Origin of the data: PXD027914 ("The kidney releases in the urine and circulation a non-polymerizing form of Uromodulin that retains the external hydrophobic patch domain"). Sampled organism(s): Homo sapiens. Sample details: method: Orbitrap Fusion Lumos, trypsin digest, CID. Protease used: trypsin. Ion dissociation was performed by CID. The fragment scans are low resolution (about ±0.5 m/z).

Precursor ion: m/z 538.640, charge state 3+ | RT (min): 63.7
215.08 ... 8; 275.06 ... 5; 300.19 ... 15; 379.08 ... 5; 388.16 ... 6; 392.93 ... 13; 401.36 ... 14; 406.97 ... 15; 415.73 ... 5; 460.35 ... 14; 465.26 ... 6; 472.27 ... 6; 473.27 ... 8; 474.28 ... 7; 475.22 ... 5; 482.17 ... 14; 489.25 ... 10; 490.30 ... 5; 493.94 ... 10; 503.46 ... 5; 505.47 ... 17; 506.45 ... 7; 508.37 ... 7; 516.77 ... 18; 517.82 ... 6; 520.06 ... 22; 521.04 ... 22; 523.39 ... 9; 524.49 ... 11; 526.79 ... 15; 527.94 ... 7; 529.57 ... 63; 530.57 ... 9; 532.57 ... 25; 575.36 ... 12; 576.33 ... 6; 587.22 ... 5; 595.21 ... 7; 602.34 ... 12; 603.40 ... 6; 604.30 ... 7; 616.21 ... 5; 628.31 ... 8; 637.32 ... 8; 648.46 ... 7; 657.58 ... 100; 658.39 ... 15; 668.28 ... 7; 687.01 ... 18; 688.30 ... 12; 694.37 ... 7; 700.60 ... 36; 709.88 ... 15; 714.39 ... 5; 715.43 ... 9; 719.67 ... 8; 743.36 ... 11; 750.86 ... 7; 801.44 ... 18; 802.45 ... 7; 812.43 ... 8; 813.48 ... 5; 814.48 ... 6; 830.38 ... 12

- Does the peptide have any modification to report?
  None to report.

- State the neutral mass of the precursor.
  Take the m/z, subtract 1.00728, multiply what remains by 3, and you get 1612.898 Da.

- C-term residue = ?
  Valine, i.e. V.

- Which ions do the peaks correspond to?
  215.08,y2 +PV
465.26,y4 +IH
628.31,y5 +Y
743.36,y6 +D
830.38,y7 +S
489.25,y8++ +F
687.01,y12++
637.32,b6
392.93,b7++ +F
493.94,b9++ +SD
575.36,b10++ +Y
700.60,b12++ +IH

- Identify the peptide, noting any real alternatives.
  {"LKKPVAFSDYIHPV": 0.99}

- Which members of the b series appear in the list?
  b6, b7, b9, b10 and b12.

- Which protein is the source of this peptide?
  Prothrombin (F2, P00734), residues 468 to 481.

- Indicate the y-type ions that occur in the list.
  y2, y4, y5, y6, y7, y8 and y12.

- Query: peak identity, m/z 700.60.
  The peak at m/z 700.60 belongs to b12++, i.e. the first 12 residues (LKKPVAFSDYIH), charge 2+.